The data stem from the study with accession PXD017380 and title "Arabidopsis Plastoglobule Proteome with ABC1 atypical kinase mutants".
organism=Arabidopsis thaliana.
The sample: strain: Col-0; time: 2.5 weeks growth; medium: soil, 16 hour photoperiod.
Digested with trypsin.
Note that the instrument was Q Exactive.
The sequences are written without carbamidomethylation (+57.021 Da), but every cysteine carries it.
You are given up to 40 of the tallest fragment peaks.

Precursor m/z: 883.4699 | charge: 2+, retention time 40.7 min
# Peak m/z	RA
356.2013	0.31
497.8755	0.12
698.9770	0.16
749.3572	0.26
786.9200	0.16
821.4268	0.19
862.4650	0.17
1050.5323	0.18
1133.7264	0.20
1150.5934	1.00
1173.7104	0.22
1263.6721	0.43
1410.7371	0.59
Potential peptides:
1) NQIFITVENFGLNTR [90%]
Mods: none; Chemical formula: C79H124N22O24; Calculated monoisotopic mass: 1764.9159 Da; Precursor error: +5.3 ppm; Protein match: NAD(P)H-quinone oxidoreductase subunit 5, chloroplastic (ndhF, P56752); Residues: 521-535; Neutral mass: 1764.925 Da; Residues whose order the peaks leave open: N1-I3, T6-E8, N9-R15
Identified fragments: 821.4268 = y7 | 1150.5934 = y10 | 1263.6721 = y11 | 1410.7371 = y12